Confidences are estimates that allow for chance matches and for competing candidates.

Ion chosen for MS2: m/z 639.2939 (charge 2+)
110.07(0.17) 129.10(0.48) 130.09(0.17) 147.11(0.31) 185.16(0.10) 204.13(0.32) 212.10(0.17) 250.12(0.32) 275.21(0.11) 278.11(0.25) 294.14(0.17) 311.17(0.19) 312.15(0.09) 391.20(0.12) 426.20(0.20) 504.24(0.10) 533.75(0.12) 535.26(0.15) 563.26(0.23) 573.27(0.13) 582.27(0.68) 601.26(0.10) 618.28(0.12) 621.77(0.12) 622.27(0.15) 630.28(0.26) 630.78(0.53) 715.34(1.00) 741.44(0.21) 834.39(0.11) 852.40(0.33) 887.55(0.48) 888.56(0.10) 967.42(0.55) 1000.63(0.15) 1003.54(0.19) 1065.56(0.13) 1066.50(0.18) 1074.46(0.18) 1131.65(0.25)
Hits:
1) NPVDHPNGGGEGK, probability 99%
Modified residues: none; Mass error: -5.0 ppm; Intensity explained: 70%; Protein match: Large ribosomal subunit protein uL2 (rplB, B2UMT7); Protein positions: 226-238; Organism: Akkermansia muciniphila; Cleavage: one end was not made by the enzyme; Order not fixed by the main ion series: G8-E11
Matched peaks: 110.07: imm. H | 129.10: y(1)-H2O | 130.09: y(1)-NH3 | 147.11: y(1) | 204.13: y(2) | 212.10: b(2) | 294.14: b(3)-NH3 | 311.17: b(3) | 312.15: int(PVD) | 426.20: b(4) | 504.24: y(6) | 533.75: y(11)++ | 535.26: a(5) | 563.26: b(5) | 573.27: y(12)-H2O++ | 582.27: y(12)++ | 601.26: y(7)-NH3 | 618.28: y(7) | 630.78: precursor-NH3++ | 715.34: y(8) | 834.39: y(9)-H2O | 852.40: y(9) | 967.42: y(10) | 1066.50: y(11) | 1074.46: b(11)

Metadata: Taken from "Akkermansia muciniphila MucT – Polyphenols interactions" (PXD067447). Organism: Akkermansia muciniphila ATCC BAA-835. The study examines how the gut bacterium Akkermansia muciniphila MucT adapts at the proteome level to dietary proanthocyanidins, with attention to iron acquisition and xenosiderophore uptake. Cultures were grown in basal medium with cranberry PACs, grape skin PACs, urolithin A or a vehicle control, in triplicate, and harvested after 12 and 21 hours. Recorded for this sample: strain: MucT (ATCC BAA-835); material: cells; medium: basal medium; treatment: vehicle control; time: 21 h. enzyme=trypsin. The instrument was Orbitrap Exploris 480, and the fragmentation method was HCD.